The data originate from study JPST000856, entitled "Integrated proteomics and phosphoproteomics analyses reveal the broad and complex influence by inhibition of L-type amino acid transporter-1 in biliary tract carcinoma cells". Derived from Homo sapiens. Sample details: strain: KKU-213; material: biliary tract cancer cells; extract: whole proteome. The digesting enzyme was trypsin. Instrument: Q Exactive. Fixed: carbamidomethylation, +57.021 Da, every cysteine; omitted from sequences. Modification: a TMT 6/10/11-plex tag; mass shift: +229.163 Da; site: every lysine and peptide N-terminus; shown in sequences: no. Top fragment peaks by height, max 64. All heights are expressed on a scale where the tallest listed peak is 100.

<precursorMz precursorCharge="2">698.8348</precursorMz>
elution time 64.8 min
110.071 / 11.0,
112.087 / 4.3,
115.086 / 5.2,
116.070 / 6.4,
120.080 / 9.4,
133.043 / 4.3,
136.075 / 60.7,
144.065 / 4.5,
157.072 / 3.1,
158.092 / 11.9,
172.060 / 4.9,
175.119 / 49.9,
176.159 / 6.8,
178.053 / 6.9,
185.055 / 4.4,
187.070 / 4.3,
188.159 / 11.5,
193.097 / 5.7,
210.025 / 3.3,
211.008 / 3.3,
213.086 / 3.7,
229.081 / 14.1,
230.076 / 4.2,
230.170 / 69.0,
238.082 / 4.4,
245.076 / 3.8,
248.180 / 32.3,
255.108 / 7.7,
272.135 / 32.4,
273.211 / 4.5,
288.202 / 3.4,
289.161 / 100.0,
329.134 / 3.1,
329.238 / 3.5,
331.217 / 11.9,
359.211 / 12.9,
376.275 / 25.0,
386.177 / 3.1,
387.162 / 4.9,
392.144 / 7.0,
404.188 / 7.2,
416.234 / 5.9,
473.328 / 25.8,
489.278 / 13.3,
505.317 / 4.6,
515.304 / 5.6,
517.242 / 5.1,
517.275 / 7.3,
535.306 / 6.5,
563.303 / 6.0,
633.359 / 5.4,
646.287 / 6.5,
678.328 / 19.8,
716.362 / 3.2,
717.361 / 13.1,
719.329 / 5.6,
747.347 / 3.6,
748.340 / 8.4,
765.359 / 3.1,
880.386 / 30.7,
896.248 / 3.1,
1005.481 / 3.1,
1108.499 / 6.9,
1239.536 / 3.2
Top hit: EGFDSDIN[+0.9840]NR, probability 0.90
Calculated monoisotopic mass: 1395.6469 Da; Intensity explained: 54%; Bond coverage: 9 of 9; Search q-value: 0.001; Protein: Elongator complex protein 5 (ELP5, Q8TE02); Species: Homo sapiens; Measured neutral mass: 1395.655 Da; Order taken from the database: none
Peak assignments:
  289.161 y2
  230.170 cleaved tag
  175.119 y1
  272.135 y2-NH3
  880.386 b6
  678.328 b4
  359.211 b1
  158.092 y1-NH3
  331.217 a1
  120.080 F immonium
  517.275 y4
  404.188 y3
  1108.499 b8
  535.306 a3
  563.303 b3
  416.234 b2
  719.329 y6
  387.162 y3-NH3
  112.087 R-NH3 immonium
  230.076 int. N[+0.9840]N
  747.347 b5-H2O
  386.177 y3-H2O
  765.359 b5